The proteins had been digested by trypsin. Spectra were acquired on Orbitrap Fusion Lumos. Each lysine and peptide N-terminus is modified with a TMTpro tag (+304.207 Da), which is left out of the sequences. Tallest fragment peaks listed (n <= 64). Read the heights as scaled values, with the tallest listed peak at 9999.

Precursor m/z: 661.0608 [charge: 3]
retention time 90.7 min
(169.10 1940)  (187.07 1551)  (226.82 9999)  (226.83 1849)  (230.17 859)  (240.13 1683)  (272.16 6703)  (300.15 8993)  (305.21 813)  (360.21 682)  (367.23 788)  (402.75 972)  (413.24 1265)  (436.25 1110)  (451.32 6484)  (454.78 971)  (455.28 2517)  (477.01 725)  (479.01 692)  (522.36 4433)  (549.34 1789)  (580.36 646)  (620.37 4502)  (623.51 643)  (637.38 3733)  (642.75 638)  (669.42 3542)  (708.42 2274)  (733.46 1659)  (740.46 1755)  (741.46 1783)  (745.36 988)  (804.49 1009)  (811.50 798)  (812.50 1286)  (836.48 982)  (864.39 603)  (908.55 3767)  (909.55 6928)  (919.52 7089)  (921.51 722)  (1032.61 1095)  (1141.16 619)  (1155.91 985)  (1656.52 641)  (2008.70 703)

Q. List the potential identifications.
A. {"MIAIADILQAGEK": 0.99}

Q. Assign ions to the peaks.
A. internal IAD 300.15, b6 919.52, y1 451.32, b3 620.37, y3 637.38, y4 708.42, b2 549.34, b4 733.46, internal IADI 413.24, b1 436.25, b7 1032.61, b5 804.49, y5 836.48, tag ion 305.21, y2 580.36

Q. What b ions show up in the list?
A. b1, b2, b3, b4, b5, b6 and b7.